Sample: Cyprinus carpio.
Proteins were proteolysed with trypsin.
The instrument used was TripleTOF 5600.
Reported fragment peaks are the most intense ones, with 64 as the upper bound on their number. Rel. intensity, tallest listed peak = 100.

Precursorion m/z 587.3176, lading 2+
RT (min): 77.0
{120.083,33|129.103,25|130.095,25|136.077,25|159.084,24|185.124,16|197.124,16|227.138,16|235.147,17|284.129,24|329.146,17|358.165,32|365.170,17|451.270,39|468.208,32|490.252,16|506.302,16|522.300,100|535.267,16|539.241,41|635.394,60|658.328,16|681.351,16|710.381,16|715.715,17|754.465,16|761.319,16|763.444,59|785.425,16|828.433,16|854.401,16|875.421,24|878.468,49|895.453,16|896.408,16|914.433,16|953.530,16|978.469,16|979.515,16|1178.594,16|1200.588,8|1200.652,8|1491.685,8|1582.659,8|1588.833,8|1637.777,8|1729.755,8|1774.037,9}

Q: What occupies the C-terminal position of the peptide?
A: Arginine (R).

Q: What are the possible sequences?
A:
- [Gln->pyro-Glu]-QALDGALALYR (prob. 99%)

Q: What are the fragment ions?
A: 136.08 [Y immonium] | 451.27 [y3] | 468.21 [b5] | 522.30 [y4] | 539.24 [b6] | 635.39 [y5] | 763.44 [y7] | 878.47 [y8]

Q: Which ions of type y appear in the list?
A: y3, y4, y5, y7 and y8.

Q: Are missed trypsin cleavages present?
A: Count: 0.

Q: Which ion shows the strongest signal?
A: Peak at m/z 522.300, assigned y4: the last 4 residues (ALYR), charge 1+.